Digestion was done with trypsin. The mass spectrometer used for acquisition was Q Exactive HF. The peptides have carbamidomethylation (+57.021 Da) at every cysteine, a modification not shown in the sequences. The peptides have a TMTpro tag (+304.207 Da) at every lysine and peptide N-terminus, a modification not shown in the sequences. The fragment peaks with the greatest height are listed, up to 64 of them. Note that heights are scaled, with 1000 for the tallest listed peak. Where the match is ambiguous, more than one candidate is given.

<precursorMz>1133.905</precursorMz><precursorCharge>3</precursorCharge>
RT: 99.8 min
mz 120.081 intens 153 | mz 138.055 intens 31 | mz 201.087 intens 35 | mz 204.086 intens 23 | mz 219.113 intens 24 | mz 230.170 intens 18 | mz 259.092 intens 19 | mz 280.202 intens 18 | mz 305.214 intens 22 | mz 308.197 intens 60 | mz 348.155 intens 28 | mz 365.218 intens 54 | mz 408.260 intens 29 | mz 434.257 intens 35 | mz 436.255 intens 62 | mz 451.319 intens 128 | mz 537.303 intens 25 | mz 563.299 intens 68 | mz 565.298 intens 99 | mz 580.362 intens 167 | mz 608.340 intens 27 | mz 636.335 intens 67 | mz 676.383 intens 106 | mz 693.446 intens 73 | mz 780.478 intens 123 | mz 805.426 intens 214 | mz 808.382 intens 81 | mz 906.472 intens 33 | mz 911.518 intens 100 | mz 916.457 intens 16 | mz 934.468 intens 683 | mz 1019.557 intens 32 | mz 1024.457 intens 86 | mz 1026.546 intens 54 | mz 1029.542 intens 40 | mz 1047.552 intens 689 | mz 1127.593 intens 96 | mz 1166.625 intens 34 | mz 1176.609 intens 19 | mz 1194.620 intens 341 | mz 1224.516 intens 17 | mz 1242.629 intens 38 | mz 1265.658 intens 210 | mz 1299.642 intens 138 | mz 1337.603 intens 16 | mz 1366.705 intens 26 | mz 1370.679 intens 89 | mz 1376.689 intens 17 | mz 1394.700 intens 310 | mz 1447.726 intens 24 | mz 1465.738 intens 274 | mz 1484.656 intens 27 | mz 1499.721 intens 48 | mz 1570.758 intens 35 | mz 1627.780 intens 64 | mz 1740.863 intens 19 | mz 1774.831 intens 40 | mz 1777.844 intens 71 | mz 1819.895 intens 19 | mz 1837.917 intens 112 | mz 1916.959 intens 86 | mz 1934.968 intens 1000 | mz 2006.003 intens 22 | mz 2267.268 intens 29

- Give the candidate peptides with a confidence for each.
  EELEELFAEAPPLGAEAGDTDMSIEK (confident, 99%)

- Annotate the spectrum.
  {"1934.968": "y16", "1047.552": "b6", "934.468": "b5", "1194.620": "b7", "1394.700": "b9", "1465.738": "b10", "805.426": "b4", "1265.658": "b8", "580.362": "y2", "120.081": "imm. F", "1299.642": "y9", "451.319": "y1", "780.478": "y4", "1837.917": "y15", "676.383": "b3", "911.518": "y5", "565.298": "internal-PPLGAE", "1127.593": "y7", "1370.679": "y10", "1916.959": "y16-H2O", "693.446": "y3", "563.299": "b2", "1627.780": "y13", "436.255": "internal-PPLGA", "308.197": "internal-PPL", "1026.546": "y6", "365.218": "internal-PPLG", "1499.721": "y11", "1029.542": "b6-H2O", "1242.629": "y8", "434.257": "b1", "201.087": "internal-AE", "1570.758": "y12", "1166.625": "a7", "906.472": "a5", "1019.557": "a6", "348.155": "internal-FAE", "1366.705": "a9", "1447.726": "b10-H2O", "219.113": "internal-FA", "2006.003": "y17", "305.214": "cleaved tag", "1176.609": "b7-H2O", "1740.863": "y14", "1819.895": "y15-H2O", "259.092": "internal-EE", "1376.689": "b9-H2O", "916.457": "b5-H2O"}

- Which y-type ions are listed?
  y1, y2, y3, y4, y5, y6, y7, y8, y9, y10, y11, y12, y13, y14, y15, y16 and y17.

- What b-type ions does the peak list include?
  b1, b2, b3, b4, b5, b6, b7, b8, b9 and b10.